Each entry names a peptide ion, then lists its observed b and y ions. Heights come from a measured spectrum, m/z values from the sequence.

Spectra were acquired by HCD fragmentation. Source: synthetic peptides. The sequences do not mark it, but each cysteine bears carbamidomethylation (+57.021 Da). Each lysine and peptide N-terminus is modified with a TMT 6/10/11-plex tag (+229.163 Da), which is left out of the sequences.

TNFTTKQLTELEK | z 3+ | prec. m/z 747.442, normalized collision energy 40
331.218 <10> b(1)
376.276 <52> y(1)
445.261 <14> b(2)
505.318 <14> y(2)
576.345 <9> b(6)(2+)
592.329 <8> b(3)
618.402 <14> y(3)
640.374 <16> b(7)(2+)
693.377 <10> b(4)
696.916 <16> b(8)(2+)
723.950 <3> y(8)(2+)
747.440 <100> b(9)(2+)
794.425 <7> b(5)
811.961 <10> b(10)(2+)
824.998 <3> y(10)(2+)
848.493 <18> y(5)
868.503 <5> b(11)(2+)
898.532 <4> y(11)(2+)
933.025 <4> b(12)(2+)
955.554 <4> y(12)(2+)
961.577 <12> y(6)
1089.635 <9> y(7)
1151.682 <3> b(6)

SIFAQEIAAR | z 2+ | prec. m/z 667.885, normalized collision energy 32
175.119 <44> y(1)
246.156 <4> y(2)
317.202 <38> b(1)
430.286 <56> b(2)
453.246 <19> y(8)(2+)
509.788 <7> y(9)(2+)
559.320 <25> y(5)
577.355 <26> b(3)
648.392 <23> b(4)
687.378 <9> y(6)
758.416 <16> y(7)
905.493 <100> b(6)
1018.577 <42> b(7)
1089.614 <21> b(8)
1160.651 <17> b(9)

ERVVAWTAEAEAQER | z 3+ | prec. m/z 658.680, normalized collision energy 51
175.119 <100> y(1)
258.161 <72> b(2)(2+)
304.162 <14> y(2)
307.695 <11> b(3)(2+)
357.229 <12> b(4)(2+)
359.213 <25> b(1)
392.748 <15> b(5)(2+)
432.220 <12> y(3)
485.787 <18> b(6)(2+)
503.257 <37> y(4)
515.314 <24> b(2)
536.311 <24> b(7)(2+)
571.830 <16> b(8)(2+)
614.382 <10> b(3)
632.300 <11> y(5)
636.351 <21> b(9)(2+)
703.337 <22> y(6)
713.451 <15> b(4)
784.488 <14> b(5)
832.380 <6> y(7)
903.417 <8> y(8)
970.567 <4> b(6)
1004.464 <3> y(9)

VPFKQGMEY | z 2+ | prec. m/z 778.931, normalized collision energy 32
329.239 <69> b(1)
426.291 <1> b(2)
465.812 <5> b(4)(2+)
529.842 <9> b(5)(2+)
558.352 <7> b(6)(2+)
573.360 <2> b(3)
614.815 <17> y(8)(2+)
623.873 <12> b(7)(2+)
627.244 <1> y(5)
688.394 <26> b(8)(2+)
984.502 <7> y(6)
1131.571 <4> y(7)
1228.623 <100> y(8)

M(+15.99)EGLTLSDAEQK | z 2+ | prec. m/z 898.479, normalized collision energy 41
376.276 <93> y(1)
377.206 <11> b(1)
504.334 <85> y(2)
506.248 <6> b(2)
563.270 <9> b(3)
633.377 <33> y(3)
676.354 <7> b(4)
704.414 <100> y(4)
777.401 <6> b(5)
819.441 <31> y(5)
890.485 <2> b(6)
906.473 <46> y(6)
1019.557 <31> y(7)
1092.544 <2> b(8)
1120.605 <20> y(8)
1233.689 <4> y(9)
1290.710 <12> y(10)
1419.753 <8> y(11)

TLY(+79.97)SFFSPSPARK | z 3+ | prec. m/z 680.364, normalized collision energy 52
331.218 <100> b(1)
350.737 <8> y(4)(2+)
376.276 <87> y(1)
442.779 <9> y(6)(2+)
444.302 <80> b(2)
486.295 <6> y(7)(2+)
603.414 <4> y(3)
687.332 <32> b(3)
700.467 <10> y(4)
774.364 <34> b(4)
787.499 <4> y(5)
884.552 <12> y(6)
921.432 <7> b(5)
971.584 <7> y(7)

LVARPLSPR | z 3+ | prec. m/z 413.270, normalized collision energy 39
175.119 <62> y(1)
272.172 <31> y(2)
285.174 <27> y(5)(2+)
335.234 <78> b(4)(2+)
343.254 <84> b(1)
359.204 <48> y(3)
363.224 <4> y(6)(2+)
383.760 <8> b(5)(2+)
398.743 <9> y(7)(2+)
440.303 <21> b(6)(2+)
442.323 <83> b(2)
448.277 <24> y(8)(2+)
472.288 <31> y(4)
483.819 <38> b(7)(2+)
513.360 <33> b(3)
569.341 <100> y(5)

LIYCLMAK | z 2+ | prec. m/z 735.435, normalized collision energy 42
343.254 <100> b(1)
376.276 <33> y(1)
447.313 <27> y(2)
456.338 <41> b(2)
578.353 <19> y(3)
619.402 <14> b(3)
691.437 <9> y(4)
779.432 <17> b(4)
851.468 <9> y(5)
892.516 <10> b(5)
1014.531 <10> y(6)
1023.557 <5> b(6)
1094.594 <2> b(7)
1127.615 <5> y(7)

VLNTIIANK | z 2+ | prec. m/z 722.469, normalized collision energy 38
329.239 <100> b(1)
376.276 <58> y(1)
442.323 <48> b(2)
490.319 <42> y(2)
556.366 <39> b(3)
561.356 <72> y(3)
657.413 <60> b(4)
674.440 <66> y(4)
770.497 <62> b(5)
787.524 <24> y(5)
883.581 <45> b(6)
888.572 <24> y(6)
954.619 <21> b(7)
1002.615 <30> y(7)
1068.661 <9> b(8)
1115.699 <40> y(8)

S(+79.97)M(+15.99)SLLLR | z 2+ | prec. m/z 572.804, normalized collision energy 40
175.119 <100> y(1)
288.203 <12> y(2)
397.169 <13> b(1)
401.287 <11> y(3)
514.371 <21> y(4)
601.403 <17> y(5)
631.236 <2> b(3)
744.320 <2> b(4)
748.439 <1> y(6)
857.404 <3> b(5)

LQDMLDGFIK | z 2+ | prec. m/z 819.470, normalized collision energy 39
343.254 <66> b(1)
376.276 <96> y(1)
471.313 <28> b(2)
489.360 <29> y(2)
586.340 <100> b(3)
636.428 <9> y(3)
693.450 <77> y(4)
717.380 <29> b(4)
808.477 <19> y(5)
830.464 <14> b(5)
921.561 <9> y(6)
945.491 <45> b(6)
1002.513 <13> b(7)
1052.601 <16> y(7)
1149.581 <16> b(8)
1167.628 <6> y(8)
1262.665 <6> b(9)
1295.687 <5> y(9)

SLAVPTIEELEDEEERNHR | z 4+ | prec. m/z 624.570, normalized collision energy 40
175.119 <25> y(1)
291.665 <3> y(4)(2+)
312.178 <4> y(2)
317.202 <12> b(1)
356.186 <4> y(5)(2+)
420.707 <4> y(6)(2+)
426.221 <6> y(3)
430.286 <35> b(2)
485.228 <15> y(7)(2+)
501.323 <100> b(3)
542.742 <6> y(8)(2+)
582.322 <2> y(4)
600.392 <58> b(4)
607.263 <5> y(9)(2+)
663.805 <10> y(10)(2+)
711.365 <2> y(5)
728.327 <10> y(11)(2+)
792.848 <15> y(12)(2+)
798.492 <7> b(6)
840.407 <1> y(6)
849.390 <9> y(13)(2+)
899.914 <9> y(14)(2+)
948.440 <5> y(15)(2+)
969.450 <2> y(7)

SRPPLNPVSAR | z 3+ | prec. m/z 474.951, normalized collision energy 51
175.119 <100> y(1)
237.155 <5> b(2)(2+)
246.156 <16> y(2)
285.682 <11> b(3)(2+)
317.202 <22> b(1)
333.188 <30> y(3)
390.750 <14> b(5)(2+)
432.257 <19> y(4)
447.772 <57> b(6)(2+)
473.303 <11> b(2)
496.298 <11> b(7)(2+)
529.309 <49> y(5)
643.352 <16> y(6)
756.436 <8> y(7)
780.493 <3> b(5)
853.489 <11> y(8)
894.536 <8> b(6)
950.542 <8> y(9)

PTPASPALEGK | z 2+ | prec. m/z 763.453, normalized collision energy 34
327.223 <4> b(1)
376.276 <17> y(1)
422.260 <2> y(6)(2+)
428.271 <100> b(2)
433.297 <74> y(2)
549.821 <4> y(9)(2+)
562.340 <29> y(3)
596.361 <26> b(4)
675.424 <16> y(4)
683.393 <43> b(5)
746.461 <7> y(5)
843.514 <72> y(6)
851.482 <11> b(7)
930.546 <21> y(7)
964.567 <10> b(8)
1001.583 <6> y(8)
1093.609 <16> b(9)
1098.636 <58> y(9)
1150.631 <2> b(10)
1199.683 <9> y(10)